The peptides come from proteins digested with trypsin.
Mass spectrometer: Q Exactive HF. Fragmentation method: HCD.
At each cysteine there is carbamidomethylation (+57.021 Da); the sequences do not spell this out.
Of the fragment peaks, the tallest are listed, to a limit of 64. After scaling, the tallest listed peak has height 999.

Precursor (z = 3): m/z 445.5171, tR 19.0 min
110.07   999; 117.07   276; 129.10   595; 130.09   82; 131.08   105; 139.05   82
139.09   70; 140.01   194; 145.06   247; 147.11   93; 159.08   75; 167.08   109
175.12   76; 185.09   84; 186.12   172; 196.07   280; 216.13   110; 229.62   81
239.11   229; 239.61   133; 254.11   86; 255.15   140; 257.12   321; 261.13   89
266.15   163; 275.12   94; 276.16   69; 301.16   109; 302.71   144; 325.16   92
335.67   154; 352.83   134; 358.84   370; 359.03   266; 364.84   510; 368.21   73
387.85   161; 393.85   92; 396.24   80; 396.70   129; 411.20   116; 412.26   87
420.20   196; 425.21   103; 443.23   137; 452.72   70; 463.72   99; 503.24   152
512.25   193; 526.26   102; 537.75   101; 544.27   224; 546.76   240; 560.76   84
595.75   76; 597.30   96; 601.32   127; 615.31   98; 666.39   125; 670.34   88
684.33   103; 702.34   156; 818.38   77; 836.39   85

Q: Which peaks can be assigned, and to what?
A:
y_2	257.12
y_4	443.23
y_5	544.27
y_6	615.31
y_7	702.34
y_8²⁺	420.20
y_9²⁺	463.72
y_10²⁺	512.25
y_11²⁺	595.75
b_2	145.06
y_2-H2O	239.11
y_4-H2O	425.21
y_5-H2O	526.26
y_6-H2O	597.30
y_7-H2O	684.33
y_8-H2O²⁺	411.20
y_10-H2O²⁺	503.24
y_11-H3PO4²⁺	546.76
a_2	117.07
int. SA-CO	131.08
int. SA	159.08
int. PS-H2O	167.08
int. PS	185.09
immonium H	110.07

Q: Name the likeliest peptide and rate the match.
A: GSS(+79.97)PSHSATSVHT, 95%

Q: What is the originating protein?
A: Phosphatidylinositol-3-phosphate phosphatase MTMR1 (MTMR1, Q13613), residues 651 to 663.

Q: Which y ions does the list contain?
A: y2, y4, y5, y6, y7, y8, y9, y10 and y11.